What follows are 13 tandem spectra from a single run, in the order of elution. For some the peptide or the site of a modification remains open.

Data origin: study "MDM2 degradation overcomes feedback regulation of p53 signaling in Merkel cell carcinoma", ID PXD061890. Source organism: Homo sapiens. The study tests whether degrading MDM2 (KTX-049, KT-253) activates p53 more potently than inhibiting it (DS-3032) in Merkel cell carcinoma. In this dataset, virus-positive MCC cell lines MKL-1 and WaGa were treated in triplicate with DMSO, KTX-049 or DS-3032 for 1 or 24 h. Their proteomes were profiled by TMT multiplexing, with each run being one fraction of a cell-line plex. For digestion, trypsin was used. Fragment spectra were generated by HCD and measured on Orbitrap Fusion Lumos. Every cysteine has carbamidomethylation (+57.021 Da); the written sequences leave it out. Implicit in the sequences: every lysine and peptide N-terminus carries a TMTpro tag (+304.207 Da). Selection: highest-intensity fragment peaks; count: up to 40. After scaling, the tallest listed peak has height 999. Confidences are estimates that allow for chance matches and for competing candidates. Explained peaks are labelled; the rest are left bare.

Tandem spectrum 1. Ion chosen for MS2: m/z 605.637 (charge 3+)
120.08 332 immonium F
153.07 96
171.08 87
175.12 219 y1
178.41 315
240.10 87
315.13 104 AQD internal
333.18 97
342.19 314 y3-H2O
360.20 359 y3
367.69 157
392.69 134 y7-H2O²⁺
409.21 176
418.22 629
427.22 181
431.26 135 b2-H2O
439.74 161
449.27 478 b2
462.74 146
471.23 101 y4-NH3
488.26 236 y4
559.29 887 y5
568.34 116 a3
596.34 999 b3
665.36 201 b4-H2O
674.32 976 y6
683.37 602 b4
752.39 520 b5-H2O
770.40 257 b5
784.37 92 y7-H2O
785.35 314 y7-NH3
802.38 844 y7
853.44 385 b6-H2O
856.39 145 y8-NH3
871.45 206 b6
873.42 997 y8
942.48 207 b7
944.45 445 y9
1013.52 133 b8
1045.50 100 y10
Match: GSFSSTAAQDAQGQR [99%]
Explained intensity: 84%; Bonds covered: 12 of 14; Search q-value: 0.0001; Order not shown by the fragments: G1-S2, G13-Q14

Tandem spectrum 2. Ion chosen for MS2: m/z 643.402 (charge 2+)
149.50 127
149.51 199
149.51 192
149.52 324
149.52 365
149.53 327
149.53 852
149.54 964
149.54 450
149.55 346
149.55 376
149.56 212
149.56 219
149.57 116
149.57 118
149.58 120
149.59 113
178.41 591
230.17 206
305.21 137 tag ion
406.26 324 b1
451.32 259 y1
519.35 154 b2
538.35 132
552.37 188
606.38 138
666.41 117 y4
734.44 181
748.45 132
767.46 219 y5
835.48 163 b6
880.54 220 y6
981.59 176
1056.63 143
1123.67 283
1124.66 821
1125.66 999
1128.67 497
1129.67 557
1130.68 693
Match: TLTSAGK [90%]
Explained intensity: 12%; Bonds covered: 4 of 6; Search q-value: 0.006; Order not shown by the fragments: S4-G6

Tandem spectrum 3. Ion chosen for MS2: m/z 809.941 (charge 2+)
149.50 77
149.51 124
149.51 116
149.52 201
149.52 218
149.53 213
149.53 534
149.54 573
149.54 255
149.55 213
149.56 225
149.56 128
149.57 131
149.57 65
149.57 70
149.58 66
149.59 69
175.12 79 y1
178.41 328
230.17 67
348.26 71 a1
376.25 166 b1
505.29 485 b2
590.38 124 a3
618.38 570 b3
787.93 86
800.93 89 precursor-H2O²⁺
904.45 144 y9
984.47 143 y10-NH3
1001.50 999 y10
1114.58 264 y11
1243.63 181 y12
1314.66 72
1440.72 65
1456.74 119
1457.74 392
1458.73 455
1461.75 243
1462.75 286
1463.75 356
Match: AELPPTGTSNATR [90%]
Explained intensity: 37%; Bonds covered: 5 of 12; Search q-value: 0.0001; Order not shown by the fragments: P5-T12

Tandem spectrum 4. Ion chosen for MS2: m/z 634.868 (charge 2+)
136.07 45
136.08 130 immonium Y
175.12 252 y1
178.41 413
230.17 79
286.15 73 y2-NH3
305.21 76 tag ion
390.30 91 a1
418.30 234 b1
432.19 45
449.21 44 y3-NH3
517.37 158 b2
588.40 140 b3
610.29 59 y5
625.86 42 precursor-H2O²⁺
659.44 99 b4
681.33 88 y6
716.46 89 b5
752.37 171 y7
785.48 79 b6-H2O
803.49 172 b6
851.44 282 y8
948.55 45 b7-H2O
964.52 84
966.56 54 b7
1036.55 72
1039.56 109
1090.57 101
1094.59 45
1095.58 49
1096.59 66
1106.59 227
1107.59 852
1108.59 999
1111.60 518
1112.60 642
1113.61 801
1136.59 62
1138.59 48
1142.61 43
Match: LVAAGSYQR [99%]
Explained intensity: 31%; Bonds covered: 8 of 8; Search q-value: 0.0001; Order not shown by the fragments: none

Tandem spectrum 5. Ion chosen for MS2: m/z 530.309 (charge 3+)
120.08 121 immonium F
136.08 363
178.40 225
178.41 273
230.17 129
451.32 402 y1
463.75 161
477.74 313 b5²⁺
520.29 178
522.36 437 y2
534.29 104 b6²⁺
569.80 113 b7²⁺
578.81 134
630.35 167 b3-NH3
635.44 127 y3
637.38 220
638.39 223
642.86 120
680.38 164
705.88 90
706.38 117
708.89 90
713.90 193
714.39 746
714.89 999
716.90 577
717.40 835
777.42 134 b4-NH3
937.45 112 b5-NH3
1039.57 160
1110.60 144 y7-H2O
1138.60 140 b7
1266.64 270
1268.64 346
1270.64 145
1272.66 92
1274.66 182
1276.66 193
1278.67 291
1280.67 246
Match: RGEFCIAK [90%]
Explained intensity: 23%; Bonds covered: 3 of 7; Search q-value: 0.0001; Order not shown by the fragments: R1-C5

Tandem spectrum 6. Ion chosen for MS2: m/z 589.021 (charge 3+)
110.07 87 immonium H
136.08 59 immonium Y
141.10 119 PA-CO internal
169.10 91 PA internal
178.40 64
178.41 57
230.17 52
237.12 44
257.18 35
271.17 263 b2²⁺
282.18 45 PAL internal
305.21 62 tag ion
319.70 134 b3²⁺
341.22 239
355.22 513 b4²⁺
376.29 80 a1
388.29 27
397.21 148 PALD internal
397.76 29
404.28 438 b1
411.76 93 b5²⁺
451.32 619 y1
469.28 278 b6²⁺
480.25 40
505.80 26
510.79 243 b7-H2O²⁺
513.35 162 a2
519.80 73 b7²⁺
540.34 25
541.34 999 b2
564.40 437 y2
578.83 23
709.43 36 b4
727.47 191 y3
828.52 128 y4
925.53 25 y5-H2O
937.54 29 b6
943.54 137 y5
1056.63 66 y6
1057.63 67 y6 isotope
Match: VHPALDTYIK [99%]
Explained intensity: 89%; Bonds covered: 9 of 9; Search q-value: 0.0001; Order not shown by the fragments: none

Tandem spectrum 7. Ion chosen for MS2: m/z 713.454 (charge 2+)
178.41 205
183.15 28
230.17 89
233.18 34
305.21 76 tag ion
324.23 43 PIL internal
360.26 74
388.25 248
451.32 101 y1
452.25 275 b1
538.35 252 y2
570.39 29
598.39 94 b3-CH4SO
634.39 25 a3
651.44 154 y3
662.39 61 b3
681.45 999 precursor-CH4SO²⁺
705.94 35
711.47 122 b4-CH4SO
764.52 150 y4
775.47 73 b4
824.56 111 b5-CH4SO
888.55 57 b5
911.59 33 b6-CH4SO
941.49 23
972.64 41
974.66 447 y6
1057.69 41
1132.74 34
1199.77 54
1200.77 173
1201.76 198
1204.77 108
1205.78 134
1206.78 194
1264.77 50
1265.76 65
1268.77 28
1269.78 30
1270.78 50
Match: M(+15.99)PILISK [99%]
Explained intensity: 61%; Bonds covered: 5 of 6; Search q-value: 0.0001; Order not shown by the fragments: P2-I3

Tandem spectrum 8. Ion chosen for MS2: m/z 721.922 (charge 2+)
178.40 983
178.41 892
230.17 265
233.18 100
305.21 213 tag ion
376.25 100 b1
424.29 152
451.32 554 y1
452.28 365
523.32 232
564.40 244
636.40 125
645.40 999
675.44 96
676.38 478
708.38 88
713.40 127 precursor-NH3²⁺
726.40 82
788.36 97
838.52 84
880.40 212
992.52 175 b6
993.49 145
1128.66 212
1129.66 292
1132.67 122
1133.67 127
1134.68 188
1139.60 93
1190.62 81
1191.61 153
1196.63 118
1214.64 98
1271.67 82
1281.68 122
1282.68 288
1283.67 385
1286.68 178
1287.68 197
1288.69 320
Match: AMAEWVK [80%] / anything else [20%]

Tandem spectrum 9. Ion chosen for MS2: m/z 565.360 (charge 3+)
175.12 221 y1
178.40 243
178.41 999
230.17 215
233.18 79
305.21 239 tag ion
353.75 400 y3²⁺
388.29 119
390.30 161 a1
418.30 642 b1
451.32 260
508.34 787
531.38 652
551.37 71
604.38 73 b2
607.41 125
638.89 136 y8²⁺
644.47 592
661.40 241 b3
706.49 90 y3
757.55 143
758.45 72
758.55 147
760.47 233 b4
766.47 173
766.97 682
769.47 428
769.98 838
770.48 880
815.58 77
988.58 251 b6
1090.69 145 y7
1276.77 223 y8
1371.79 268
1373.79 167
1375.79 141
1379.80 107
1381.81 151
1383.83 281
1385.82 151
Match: LWGVIDVKR [99%]
Explained intensity: 26%; Bonds covered: 6 of 8; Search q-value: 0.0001; Order not shown by the fragments: I5-D6, V7-K8

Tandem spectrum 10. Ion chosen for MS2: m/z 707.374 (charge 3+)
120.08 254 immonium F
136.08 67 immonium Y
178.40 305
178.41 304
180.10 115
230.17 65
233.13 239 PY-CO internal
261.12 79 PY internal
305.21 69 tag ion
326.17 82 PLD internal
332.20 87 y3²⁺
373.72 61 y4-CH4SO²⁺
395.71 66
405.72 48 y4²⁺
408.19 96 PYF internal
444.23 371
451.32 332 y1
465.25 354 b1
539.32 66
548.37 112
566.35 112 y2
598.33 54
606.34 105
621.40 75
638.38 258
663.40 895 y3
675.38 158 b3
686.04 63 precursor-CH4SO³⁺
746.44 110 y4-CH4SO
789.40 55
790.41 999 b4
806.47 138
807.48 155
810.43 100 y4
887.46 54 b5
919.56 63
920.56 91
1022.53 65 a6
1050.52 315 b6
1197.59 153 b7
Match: CPLDPYFIM(+15.99)PDK [99%]
Explained intensity: 67%; Bonds covered: 10 of 11; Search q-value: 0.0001; Order not shown by the fragments: P2-L3

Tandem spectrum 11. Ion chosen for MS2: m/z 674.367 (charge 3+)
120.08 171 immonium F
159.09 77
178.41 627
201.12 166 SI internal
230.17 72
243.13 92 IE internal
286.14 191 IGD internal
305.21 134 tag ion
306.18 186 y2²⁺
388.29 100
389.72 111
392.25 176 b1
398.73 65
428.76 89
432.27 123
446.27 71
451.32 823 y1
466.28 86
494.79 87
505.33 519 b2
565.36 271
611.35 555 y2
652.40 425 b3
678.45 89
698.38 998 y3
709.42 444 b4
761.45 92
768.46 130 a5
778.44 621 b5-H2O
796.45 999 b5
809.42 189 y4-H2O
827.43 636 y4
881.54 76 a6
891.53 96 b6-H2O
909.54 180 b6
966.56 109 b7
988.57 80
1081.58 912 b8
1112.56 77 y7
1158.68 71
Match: SLFGSIGDIESCK [99%]
Explained intensity: 81%; Bonds covered: 12 of 12; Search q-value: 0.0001; Order not shown by the fragments: none

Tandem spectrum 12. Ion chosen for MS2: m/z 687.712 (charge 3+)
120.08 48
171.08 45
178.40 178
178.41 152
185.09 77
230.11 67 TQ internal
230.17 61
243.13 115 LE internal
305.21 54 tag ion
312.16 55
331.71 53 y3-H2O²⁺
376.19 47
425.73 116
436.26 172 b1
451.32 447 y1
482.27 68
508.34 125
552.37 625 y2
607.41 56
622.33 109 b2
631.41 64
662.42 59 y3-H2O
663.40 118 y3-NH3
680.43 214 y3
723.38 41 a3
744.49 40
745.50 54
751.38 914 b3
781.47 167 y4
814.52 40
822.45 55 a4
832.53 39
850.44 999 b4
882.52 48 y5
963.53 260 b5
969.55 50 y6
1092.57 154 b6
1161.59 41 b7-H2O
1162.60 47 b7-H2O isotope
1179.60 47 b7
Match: MWEVLESTTQTK [99%]
Explained intensity: 79%; Bonds covered: 11 of 11; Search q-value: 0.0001; Order not shown by the fragments: none

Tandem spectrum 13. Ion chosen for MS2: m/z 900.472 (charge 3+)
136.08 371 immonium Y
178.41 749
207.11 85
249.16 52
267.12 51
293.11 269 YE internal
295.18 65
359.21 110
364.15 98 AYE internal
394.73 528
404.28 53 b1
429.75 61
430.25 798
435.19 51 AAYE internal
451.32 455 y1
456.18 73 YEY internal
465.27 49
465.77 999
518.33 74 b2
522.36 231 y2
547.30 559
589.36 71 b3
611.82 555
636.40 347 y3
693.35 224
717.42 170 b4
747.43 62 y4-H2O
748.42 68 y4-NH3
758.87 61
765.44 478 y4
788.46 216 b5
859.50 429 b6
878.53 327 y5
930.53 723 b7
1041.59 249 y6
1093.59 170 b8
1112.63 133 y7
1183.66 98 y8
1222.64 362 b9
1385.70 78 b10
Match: VNAQAAAYEYMAAYIENAK [99%]
Explained intensity: 53%; Bonds covered: 18 of 18; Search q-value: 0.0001; Order not shown by the fragments: none